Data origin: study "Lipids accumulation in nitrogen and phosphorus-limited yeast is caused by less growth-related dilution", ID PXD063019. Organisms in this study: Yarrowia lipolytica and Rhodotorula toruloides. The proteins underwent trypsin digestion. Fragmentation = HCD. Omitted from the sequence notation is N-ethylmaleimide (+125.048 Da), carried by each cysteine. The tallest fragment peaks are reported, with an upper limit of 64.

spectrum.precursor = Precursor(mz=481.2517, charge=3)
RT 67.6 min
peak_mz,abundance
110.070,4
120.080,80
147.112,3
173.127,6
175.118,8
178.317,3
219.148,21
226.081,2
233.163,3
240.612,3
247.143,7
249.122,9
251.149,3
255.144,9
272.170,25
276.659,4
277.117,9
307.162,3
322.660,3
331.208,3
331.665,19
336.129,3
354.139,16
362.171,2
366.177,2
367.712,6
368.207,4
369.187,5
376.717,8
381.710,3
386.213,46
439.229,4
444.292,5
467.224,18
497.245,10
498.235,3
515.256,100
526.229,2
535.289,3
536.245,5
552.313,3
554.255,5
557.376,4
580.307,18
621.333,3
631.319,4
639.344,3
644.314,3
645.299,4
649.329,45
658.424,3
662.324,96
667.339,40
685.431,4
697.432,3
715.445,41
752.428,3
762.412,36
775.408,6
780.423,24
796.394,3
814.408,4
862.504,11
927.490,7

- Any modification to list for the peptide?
  No.

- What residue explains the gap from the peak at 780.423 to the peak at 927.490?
  The match is phenylalanine (F): gap 147.067, residue mass 147.068.

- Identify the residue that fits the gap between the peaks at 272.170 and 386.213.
  Gap: 114.043 | Match: asparagine (N) | Residue mass: 114.043

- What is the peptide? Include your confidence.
  TDHLLSLFENPR
ID confidence: 0.99

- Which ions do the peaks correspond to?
  immonium H (110.070) | immonium F (120.080) | y1 (175.118) | internal FE-CO (249.122) | internal HL (251.149) | y2-NH3 (255.144) | y2 (272.170) | internal FE (277.117) | y5-H2O 2+ (322.660) | y5 2+ (331.665) | b3-H2O (336.129) | b3 (354.139) | internal DHL (366.177) | y3-NH3 (369.187) | b7-H2O 2+ (381.710) | y3 (386.213) | a4 (439.229) | b4 (467.224) | y4-H2O (497.245) | y4 (515.256) | a5 (552.313) | b5 (580.307) | a6 (639.344) | y5-H2O (644.314) | y5-NH3 (645.299) | b6-H2O (649.329) | y5 (662.324) | b6 (667.339) | a7 (752.428) | b7-H2O (762.412) | y6 (775.408) | b7 (780.423) | b8 (927.490)
Apparently also in the isolation window: VFGTLLGVR, 2+, precursor 481.29. Ions: b2 (247.143) | y3 (331.208) | y4 (444.292) | y5 (557.376) | y6 (658.424) | y7 (715.445)